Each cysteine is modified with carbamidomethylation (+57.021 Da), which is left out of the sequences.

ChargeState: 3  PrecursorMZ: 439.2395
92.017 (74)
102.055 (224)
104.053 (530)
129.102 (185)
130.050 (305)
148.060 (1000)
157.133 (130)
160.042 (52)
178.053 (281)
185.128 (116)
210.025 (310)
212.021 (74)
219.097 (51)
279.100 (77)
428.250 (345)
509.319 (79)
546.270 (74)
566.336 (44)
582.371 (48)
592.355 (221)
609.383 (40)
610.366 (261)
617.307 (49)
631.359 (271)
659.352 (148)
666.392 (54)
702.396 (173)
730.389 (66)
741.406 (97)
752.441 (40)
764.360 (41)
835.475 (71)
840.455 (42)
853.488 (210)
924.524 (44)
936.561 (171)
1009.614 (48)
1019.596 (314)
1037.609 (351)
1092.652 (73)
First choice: LAKDPRIAATME
How sure: highly likely, 90%
Formula: C56H98N16O18S
Monoisotopic mass: 1314.6966 Da
Cleavages seen: 5 of 11
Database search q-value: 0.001
Source protein: Maltose/maltodextrin-binding periplasmic protein (malE, P0AEX9)
Organism: Escherichia coli
Stretches of unproven order: L1-A2, K3-D4, P5-A9
Matched peaks:
ion	m/z
imm E	102.055
imm M	104.053
y1-H2O	130.050
y1	148.060
a2	157.133
b2	185.128
y2	279.100
b4	428.250
int. PRIAA	509.319
int. PRIAAT	610.366
b9	936.561
a10	1009.614
b10-H2O	1019.596
b10	1037.609

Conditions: The sample was prepared from Homo sapiens. The study maps phosphorylation sites on recombinant human Sgk3 kinase purified from two expression hosts, insect Sf9 cells and human HEK 293T cells, to check stimulation loop, turn motif and hydrophobic motif phosphorylation. Each purified protein was digested with GluC and analysed by LC-MS/MS. Digest: Glu-C. MS used: Q Exactive. These are deconvoluted peaks, so an ion of higher charge, the precursor included, can appear at its 1+ m/z.